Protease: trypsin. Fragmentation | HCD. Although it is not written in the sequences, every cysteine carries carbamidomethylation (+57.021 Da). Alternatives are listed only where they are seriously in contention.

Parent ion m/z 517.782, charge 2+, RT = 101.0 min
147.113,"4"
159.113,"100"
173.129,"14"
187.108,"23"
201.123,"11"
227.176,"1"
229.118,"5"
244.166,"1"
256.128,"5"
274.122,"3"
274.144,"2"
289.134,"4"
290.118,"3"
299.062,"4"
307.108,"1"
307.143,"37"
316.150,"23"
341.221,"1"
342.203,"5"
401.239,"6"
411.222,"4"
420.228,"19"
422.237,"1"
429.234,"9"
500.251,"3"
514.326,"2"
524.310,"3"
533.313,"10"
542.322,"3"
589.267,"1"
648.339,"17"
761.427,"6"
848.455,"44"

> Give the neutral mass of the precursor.
M = (m/z − 1.00728) × 2 = 1033.549 Da.

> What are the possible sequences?
SVSLDILCK (0.99)

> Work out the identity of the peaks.
a2 = 159.113; y7 = 848.455; y2 = 307.143; b2 = 187.108; int. SLD = 316.150; y3 = 420.228; y5 = 648.339; int. SL-CO = 173.129; int. SL = 201.123; y4 = 533.313; int. SLDI = 429.234; y6 = 761.427; b3-H2O = 256.128; int. LD = 229.118; int. LDI = 342.203; y1 = 147.113; y2-H2O = 289.134; int. LC = 274.122; y2-NH3 = 290.118; int. IL = 227.176

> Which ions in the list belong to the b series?
b2.